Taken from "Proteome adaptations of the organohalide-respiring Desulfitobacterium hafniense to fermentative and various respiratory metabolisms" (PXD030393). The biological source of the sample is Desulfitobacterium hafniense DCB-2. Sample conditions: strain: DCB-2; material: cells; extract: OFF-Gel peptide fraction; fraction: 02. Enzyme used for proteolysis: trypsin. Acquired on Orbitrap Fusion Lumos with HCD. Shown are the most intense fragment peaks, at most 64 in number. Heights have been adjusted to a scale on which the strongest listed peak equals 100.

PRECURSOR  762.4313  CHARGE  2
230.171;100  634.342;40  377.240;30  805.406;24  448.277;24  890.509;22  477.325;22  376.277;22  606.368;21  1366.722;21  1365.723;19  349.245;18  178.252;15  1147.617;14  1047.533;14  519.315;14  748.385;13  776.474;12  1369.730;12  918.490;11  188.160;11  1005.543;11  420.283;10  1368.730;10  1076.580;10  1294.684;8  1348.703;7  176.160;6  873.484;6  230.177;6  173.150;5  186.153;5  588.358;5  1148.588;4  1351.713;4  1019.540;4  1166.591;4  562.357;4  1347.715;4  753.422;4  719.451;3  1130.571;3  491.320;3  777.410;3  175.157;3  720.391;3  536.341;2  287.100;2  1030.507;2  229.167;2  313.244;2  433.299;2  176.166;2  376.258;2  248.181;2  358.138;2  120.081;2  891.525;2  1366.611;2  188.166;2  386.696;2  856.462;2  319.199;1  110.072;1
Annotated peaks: 376.277 y1+ +K(+229.16); 477.325 y2+ +T; 606.368 y3+ +E; 719.451 y4+ +I; 776.474 y5+ +G; 890.509 y6+ +N; 1005.543 y7+ +D; 1076.580 y8+ +A; 1147.617 y9+ +A; 377.240 b1+ +(+229.16)-F; 448.277 b2+ +A; 519.315 b3+ +A; 634.342 b4+ +D; 748.385 b5+ +N; 805.406 b6+ +G; 918.490 b7+ +I; 1047.533 b8+ +E; 1148.588 b9+ +T; 588.358 y3-H2O+; 873.484 y6-NH3+; 1030.507 b8-NH3+; 1130.571 b9-H2O+; 349.245 a1+; 420.283 a2+; 491.320 a3+; 720.391 a5+; 777.410 a6+; 1019.540 a8+; 753.422 precursor-H2O++; 287.100 internal-DNG; 358.138 internal-ADNG; 120.081 immonium F; 230.171 tag ion
Call: (+229.16)-FAADNGIETK(+229.16) (prob. 99%)
PTMs: a TMT 6/10/11-plex tag on the N-terminus and a TMT 6/10/11-plex tag on K10
Elemental formula: C62[13C]8H112N14[15N]2O21
Calculated monoisotopic mass: 1522.8397 Da
Backbone bonds with an ion: 9 of 9
Taxon: Desulfitobacterium hafniense
Neutral mass: 1522.848 Da
Order taken from the database: none